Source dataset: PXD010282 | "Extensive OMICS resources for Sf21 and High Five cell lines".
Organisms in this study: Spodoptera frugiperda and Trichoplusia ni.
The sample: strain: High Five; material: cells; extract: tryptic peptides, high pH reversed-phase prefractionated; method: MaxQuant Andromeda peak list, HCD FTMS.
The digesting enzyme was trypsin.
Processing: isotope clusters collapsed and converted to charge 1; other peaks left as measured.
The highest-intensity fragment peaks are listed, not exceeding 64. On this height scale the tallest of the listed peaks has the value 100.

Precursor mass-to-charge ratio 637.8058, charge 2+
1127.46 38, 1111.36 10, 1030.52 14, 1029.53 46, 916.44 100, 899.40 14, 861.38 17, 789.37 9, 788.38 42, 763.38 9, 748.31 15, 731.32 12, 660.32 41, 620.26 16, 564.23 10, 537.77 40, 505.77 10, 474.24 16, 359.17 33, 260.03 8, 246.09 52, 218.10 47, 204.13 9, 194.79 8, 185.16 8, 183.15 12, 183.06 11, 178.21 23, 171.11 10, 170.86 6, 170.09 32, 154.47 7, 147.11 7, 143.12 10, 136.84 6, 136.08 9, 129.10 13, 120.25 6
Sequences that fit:
  NMIQQWNANR 99%
PTMs: none; Elemental formula: C53H83N19O16S; Precursor mass error: -1.2 ppm; Explained intensity: 50%; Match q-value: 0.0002; Neutral mass: 1273.597 Da; Residues whose order the peaks leave open: N1-M2, N7-R10
Peak annotations: {"a2": 218.10, "b2": 246.09, "b3": 359.17, "y4": 474.24, "y5": 660.32, "y6": 788.38, "y7-NH3": 899.40, "y7": 916.44, "y8": 1029.53}